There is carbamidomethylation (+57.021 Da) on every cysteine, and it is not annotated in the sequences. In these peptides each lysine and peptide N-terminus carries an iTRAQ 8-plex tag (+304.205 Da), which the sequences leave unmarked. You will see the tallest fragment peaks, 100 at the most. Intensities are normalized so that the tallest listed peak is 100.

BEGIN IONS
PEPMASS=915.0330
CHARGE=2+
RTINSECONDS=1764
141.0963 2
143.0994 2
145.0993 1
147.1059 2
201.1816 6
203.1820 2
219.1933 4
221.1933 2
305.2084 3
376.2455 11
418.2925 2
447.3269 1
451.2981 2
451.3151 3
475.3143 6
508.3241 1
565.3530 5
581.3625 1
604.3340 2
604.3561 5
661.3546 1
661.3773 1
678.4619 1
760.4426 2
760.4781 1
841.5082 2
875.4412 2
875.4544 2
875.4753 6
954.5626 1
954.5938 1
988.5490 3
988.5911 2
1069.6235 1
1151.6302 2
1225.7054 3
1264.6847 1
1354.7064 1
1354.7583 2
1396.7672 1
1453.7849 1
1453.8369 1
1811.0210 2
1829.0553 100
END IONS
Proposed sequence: AVEGVDIYLGGK [99%]
PTMs: only the fixed ones | Elemental formula: C69[13C]14H137N19[15N]2O24 | Theoretical neutral mass: 1828.0556 Da | Error: -2.3 ppm | Matched intensity: 79% | Order not fixed by the main ion series: none
Peak annotations: whole tag 305.2084, b1 376.2455, a2 447.3269, y1 451.3151, b2 475.3143, y3 565.3530, b3 604.3561, b4 661.3773, b5 760.4426, y5 841.5082, b6 875.4753, y6 954.5938, b7 988.5490, y7 1069.6235, b8 1151.6302, y9 1225.7054, b9 1264.6847, y10 1354.7583, y11 1453.8369, prec 1829.0553

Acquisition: Source organism: Arachis hypogaea. The protease used was trypsin. Source instrument: TripleTOF 5600.